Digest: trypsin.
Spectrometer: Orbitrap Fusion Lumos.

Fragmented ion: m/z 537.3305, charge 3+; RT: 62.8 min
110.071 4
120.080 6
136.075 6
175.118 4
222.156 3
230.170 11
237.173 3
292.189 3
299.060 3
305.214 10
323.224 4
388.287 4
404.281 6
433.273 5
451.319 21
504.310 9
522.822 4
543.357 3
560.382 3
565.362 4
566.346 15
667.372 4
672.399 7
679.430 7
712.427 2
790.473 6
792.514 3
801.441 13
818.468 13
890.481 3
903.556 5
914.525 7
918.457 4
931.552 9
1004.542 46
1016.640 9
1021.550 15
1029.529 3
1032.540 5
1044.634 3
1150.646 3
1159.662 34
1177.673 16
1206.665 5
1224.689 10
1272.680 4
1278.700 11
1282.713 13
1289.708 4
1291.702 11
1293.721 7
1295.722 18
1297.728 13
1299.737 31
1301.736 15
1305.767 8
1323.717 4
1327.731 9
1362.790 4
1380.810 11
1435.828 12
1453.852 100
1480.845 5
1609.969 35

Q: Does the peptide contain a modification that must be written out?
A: Yes, namely a TMTpro tag on the N-terminus and a TMTpro tag on K8.

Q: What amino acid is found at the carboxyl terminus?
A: Lysine (K)

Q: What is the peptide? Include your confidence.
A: (tmtpro)-VREELIDK(tmtpro) (99%)

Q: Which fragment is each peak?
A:
305.214: cleaved tag
404.281: b1
451.319: y1
522.822: b6 2+
543.357: b2-NH3
560.382: b2
566.346: y2
672.399: b3-NH3
679.430: y3
790.473: a4
792.514: y4
801.441: b4-NH3
818.468: b4
903.556: a5
914.525: b5-NH3
931.552: b5
1016.640: a6
1044.634: b6
1159.662: b7
1609.969: parent

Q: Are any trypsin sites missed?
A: No cut occurred after R2, so the count is 1.

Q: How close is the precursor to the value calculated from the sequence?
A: Compared with the calculated m/z (537.3305), the error amounts to 0.0 ppm.